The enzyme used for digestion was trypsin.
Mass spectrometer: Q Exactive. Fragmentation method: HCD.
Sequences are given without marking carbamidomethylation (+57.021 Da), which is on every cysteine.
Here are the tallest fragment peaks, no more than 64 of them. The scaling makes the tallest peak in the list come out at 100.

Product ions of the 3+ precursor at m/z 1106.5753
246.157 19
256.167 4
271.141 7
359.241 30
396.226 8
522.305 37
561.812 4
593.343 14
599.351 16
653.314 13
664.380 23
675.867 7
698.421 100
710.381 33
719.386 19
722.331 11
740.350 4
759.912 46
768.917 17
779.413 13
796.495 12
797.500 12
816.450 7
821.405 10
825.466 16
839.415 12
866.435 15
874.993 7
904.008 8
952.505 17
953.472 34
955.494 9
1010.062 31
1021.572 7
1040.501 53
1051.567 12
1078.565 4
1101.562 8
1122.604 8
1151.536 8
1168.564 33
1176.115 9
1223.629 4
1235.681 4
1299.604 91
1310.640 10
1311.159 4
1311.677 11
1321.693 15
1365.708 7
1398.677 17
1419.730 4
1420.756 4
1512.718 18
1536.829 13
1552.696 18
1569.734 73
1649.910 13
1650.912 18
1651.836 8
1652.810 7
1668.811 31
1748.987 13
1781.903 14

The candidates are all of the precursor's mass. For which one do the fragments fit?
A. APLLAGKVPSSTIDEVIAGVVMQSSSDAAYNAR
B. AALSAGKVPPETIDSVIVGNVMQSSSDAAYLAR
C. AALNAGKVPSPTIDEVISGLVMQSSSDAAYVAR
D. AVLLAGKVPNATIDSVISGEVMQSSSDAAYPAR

Candidate B.

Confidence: firm, 99%
Assigned peaks:
246.157  y2
256.167  b3
271.141  internal-VGN
359.241  y3
396.226  b5-18
522.305  y4
561.812  b12^2
593.343  y5
599.351  b7
653.314  internal-PPETID
664.380  y6
675.867  b14^2
698.421  b8
710.381  b15-18^2
719.386  b15^2
759.912  b16-18^2
768.917  b16^2
779.413  y7
816.450  b17-18^2
825.466  b17^2
866.435  y8
874.993  b18^2
953.472  y9
1010.062  b21^2
1021.572  b11
1040.501  y10
1122.604  b12
1151.536  y11-17
1168.564  y11
1299.604  y12
1310.640  y25^2
1398.677  y13
1512.718  y14
1536.829  b16
1552.696  y15-17
1569.734  y15
1649.910  b17
1650.912  b17+i
1668.811  y16
1748.987  b18
1781.903  y17